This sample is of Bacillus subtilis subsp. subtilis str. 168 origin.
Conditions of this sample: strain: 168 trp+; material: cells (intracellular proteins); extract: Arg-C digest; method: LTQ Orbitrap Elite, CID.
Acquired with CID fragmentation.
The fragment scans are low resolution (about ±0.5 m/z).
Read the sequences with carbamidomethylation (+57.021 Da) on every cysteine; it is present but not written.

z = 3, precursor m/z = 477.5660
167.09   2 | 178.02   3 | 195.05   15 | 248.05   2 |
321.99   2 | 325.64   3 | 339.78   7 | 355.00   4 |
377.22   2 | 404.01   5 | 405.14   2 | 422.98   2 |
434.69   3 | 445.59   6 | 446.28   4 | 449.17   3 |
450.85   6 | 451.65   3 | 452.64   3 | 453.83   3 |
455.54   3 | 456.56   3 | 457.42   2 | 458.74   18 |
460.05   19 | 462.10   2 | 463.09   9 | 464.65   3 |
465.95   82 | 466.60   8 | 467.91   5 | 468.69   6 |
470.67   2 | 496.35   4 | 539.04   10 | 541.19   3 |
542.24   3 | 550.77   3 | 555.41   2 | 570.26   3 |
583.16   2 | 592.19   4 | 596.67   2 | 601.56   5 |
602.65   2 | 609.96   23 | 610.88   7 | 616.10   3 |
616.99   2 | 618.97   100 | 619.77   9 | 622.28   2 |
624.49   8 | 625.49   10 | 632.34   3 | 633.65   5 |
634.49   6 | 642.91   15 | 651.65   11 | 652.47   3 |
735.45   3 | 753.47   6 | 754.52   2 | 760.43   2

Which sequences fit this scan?
GHCSVHEKFTTK - firm

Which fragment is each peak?
b2 195.05; y11(3+) 458.74; y4 496.35; y9(2+) 539.04; b5 541.19; y10-H2O(2+) 609.96; y10(2+) 618.97; y5 624.49; b11(2+) 642.91; y6 753.47; y6 M+1 754.52

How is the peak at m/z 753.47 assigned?
m/z 753.47 is identified as y6, representing the last 6 residues (EKFTTK), charge 1+.